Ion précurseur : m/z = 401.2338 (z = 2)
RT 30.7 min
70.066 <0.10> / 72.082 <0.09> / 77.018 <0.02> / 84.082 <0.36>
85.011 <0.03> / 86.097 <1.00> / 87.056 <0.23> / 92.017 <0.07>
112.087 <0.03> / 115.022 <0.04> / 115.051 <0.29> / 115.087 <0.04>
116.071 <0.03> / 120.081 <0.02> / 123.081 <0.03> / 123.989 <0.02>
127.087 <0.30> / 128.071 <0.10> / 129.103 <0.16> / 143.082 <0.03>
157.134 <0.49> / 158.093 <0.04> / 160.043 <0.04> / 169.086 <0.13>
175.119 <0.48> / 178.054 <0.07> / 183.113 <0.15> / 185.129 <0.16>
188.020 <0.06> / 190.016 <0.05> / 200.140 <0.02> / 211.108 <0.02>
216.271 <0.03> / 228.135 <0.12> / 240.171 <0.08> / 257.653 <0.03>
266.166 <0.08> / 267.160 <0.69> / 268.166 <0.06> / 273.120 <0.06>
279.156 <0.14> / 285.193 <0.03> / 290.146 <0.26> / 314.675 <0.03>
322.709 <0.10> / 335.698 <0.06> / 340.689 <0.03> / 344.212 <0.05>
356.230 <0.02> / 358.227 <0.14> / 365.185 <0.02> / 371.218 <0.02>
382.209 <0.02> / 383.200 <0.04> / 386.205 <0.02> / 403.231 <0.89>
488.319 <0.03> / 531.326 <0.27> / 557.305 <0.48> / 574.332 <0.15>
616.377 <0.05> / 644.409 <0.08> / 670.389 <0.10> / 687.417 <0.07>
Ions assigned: 175.119 y1, 616.377 y5, 687.417 y6, 344.212 y6++, 670.389 y6-NH3, 335.698 y6-NH3++, 382.209 b4-H2O, 87.056 a1, 158.093 a2, 86.097 imm L/I, 112.087 imm R-NH3
Likeliest peptide: NATLNLR
Conf.: toss-up
Alternatives: [Carbamyl]-AAGASILR [long shot]
Precursor neutral mass: 800.453 Da

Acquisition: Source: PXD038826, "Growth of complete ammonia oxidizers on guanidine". The sample comes from Candidatus Nitrospira inopinata. The protease here was trypsin. MS/MS on Q Exactive HF, fragmentation by HCD.